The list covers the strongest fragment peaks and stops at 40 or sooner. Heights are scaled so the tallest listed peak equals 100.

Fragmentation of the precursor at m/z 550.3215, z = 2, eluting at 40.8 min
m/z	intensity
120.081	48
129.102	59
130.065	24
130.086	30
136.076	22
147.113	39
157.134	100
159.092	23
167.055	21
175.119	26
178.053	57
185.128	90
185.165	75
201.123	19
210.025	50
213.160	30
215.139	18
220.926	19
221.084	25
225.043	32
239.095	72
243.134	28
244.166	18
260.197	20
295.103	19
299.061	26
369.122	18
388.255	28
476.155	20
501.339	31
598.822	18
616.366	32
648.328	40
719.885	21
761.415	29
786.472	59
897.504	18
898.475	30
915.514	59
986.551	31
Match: LAEGLDIQLK, very strong
Formula: C49H86N12O16
Calculated mass: 1098.6285 Da
Share of listed intensity explained: 42%
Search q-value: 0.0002
From protein: Lysine-specific histone demethylase 2 (KDM1B, Q8NB78)
Taxon: Homo sapiens
Neutral mass: 1098.628 Da
Marked peaks: 129.102 y1-H2O+; 130.086 y1-NH3+; 147.113 y1+; 157.134 a2+; 185.128 b2+; 260.197 y2+; 388.255 y3+; 501.339 y4+; 616.366 y5+; 786.472 y7+; 897.504 y8-H2O+; 915.514 y8+; 986.551 y9+

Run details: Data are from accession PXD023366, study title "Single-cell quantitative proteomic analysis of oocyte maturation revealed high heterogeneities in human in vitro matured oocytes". Biological source: Homo sapiens. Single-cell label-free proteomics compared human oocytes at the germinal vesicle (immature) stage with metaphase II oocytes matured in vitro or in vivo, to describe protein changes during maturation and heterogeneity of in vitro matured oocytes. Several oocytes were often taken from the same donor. Experimental condition: material: oocyte (single cell); time: metaphase II; treatment: in vitro maturation. Cleaved with trypsin. Setup: Q Exactive HF, HCD.